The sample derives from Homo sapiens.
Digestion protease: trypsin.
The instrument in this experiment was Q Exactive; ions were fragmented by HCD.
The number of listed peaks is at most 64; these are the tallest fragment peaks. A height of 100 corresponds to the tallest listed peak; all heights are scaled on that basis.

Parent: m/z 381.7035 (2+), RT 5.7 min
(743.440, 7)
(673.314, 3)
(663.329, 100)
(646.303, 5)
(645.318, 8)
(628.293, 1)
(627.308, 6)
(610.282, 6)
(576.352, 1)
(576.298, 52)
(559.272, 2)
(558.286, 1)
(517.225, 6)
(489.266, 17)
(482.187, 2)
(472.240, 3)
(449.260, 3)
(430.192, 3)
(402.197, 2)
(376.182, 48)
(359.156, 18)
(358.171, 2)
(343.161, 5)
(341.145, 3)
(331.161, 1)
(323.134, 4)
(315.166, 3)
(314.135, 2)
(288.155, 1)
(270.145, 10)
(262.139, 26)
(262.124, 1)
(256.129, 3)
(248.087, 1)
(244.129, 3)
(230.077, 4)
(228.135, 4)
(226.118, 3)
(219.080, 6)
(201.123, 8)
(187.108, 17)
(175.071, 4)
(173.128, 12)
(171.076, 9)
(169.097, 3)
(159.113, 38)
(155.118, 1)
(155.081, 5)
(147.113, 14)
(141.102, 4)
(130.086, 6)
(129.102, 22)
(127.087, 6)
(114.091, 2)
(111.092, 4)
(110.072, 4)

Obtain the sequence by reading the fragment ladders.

Since the precursor at m/z 381.7035 has charge 2+, its neutral mass is 761.392 Da.

y series, read from the C-terminus, beginning at water plus a proton (19.018):
y1 147.113: +128.095 = K
y2 262.139: +115.026 = D
y3 376.182: +114.043 = N
y4 489.266: +113.084 = L/I
y5 576.298: +87.032 = S
y6 663.329: +87.031 = S
From the end of the y ladder to the whole peptide (MH+): 99.07 = V

The spectrum matches VSSINDK, whose calculated mass is 761.392 Da. The masses do not tell L from I, so that choice is not read from the ladders.

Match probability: 0.99
Annotated peaks:
  147.113 y1+
  262.139 y2+
  376.182 y3+
  489.266 y4+
  576.298 y5+
  663.329 y6+
  187.108 b2+
  129.102 y1-H2O+
  130.086 y1-NH3+
  244.129 y2-H2O+
  358.171 y3-H2O+
  359.156 y3-NH3+
  472.240 y4-NH3+
  558.286 y5-H2O+
  559.272 y5-NH3+
  645.318 y6-H2O+
  646.303 y6-NH3+
  169.097 b2-H2O+
  256.129 b3-H2O+
  159.113 a2+
  173.128 int(SI-CO)
  175.071 int(SS)
  201.123 int(SI)
  228.135 int(IN)
  230.077 int(ND)
  270.145 int(SSI-H2O)
  288.155 int(SSI)
  315.166 int(SIN)
  343.161 int(IND)
  402.197 int(SSIN)
  430.192 int(SIND)